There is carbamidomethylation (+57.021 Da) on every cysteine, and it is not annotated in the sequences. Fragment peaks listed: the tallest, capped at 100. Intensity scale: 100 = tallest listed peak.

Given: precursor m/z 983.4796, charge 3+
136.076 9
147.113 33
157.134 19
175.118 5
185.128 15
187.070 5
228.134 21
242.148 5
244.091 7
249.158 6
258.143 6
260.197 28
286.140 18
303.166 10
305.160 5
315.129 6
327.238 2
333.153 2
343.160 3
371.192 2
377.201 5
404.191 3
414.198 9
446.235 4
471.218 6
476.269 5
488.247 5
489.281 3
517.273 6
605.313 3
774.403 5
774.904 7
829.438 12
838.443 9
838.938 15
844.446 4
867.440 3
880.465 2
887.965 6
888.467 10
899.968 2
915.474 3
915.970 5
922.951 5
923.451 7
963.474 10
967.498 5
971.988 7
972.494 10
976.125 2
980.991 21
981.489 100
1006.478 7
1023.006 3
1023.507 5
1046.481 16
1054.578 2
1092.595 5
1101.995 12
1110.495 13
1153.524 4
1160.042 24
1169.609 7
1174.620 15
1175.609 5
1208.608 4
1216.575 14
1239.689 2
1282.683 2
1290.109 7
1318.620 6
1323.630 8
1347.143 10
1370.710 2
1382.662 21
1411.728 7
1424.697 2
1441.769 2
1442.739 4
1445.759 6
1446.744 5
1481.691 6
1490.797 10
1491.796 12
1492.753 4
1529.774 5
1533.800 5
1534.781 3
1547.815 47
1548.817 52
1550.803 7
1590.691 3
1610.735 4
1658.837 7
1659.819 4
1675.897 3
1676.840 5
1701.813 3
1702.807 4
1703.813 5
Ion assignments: 147.113 = y1 +K | 377.201 = y3 +TE | 476.269 = y4 +V | 1174.620 = y10 | 1703.813 = y14 | 1046.481 = y18^2+ | 1110.495 = y19^2+ +Q | 1160.042 = y20^2+ +V | 1216.575 = y21^2+ +L | 1290.109 = y22^2+ +F | 1318.620 = y23^2+ +G | 1347.143 = y24^2+ +G | 1382.662 = y25^2+ +A | 185.128 = b2 +AI | 517.273 = b6 | 1659.819 = b16 | 258.143 = y2-H2O | 1101.995 = y19-NH3^2+ | 157.134 = a2 | 489.281 = a6 | 242.148 = int(IAG) | 286.140 = int(PST) | 333.153 = int(AGGF)
Peptide matches:
1. AIAGGFLVQSADDEREDPSTWQVVTEK, probability 99%
Molecular formula: C128H198N34O46 | Error: -1.0 ppm | Taxon: Synechocystis sp. | Measured neutral mass: 2947.417 Da

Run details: Species: Synechocystis sp. PCC 6803 substr. GT-S. The sample: treatment: BS3 chemical cross-linking. Proteins were subjected to digestion with trypsin. Measured on Q Exactive HF.